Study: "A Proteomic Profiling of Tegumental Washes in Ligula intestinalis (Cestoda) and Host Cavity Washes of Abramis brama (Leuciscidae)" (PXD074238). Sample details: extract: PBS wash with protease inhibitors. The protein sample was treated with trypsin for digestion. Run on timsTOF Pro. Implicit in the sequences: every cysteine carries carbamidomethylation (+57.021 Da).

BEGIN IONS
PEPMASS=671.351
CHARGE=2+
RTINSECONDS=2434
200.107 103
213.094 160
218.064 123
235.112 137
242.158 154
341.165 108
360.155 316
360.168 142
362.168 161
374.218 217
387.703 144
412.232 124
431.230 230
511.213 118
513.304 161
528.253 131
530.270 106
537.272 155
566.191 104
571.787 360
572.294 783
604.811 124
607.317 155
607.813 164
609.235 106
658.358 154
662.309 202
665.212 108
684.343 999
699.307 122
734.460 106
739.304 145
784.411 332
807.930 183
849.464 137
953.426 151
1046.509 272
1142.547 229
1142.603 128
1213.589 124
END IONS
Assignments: 374.218 y3+ +AQR, 537.272 y4+ +Y, 684.343 y5+ +F, 1142.547 y9+, 571.787 y9++, 1213.589 y10+ +A, 658.358 b6+, 360.155 internal-PDF, 362.168 internal-DFV
Call: KAPDFVFYAQR (confidence 99%)
Molecular formula: C64H92N16O16
Bonds covered: 5 of 10
Neutral mass: 1340.687 Da